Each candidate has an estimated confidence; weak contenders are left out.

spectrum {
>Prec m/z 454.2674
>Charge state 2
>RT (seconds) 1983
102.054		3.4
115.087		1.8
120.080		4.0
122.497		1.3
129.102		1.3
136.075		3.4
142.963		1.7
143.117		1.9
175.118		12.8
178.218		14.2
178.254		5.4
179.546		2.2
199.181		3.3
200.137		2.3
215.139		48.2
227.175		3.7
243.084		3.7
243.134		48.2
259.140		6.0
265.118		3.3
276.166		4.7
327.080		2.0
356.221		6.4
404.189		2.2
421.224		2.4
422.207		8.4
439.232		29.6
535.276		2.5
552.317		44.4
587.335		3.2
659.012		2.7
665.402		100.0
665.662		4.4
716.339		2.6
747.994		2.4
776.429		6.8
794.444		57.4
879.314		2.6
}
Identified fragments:
  175.118 y1
  276.166 y2
  439.232 y3
  552.317 y4
  665.402 y5
  794.444 y6
  243.134 b2
  356.221 b3
  259.140 y2-NH3
  421.224 y3-H2O
  422.207 y3-NH3
  776.429 y6-H2O
  215.139 a2
  199.181 internal LL-CO
  227.175 internal LL
  265.118 internal YT
  102.054 E immonium
  136.075 Y immonium
Hits: {"IELLYTR": "99%"}
Modified residues: none
Elemental formula: C42H70N10O12
Calculated monoisotopic mass: 906.5175 Da
Measured neutral mass: 906.520 Da

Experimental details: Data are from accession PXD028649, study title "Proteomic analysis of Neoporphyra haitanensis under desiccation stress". The specimen is from Pyropia haitanensis. The proteins were cleaved with trypsin. These are HCD spectra acquired on Orbitrap Fusion Lumos.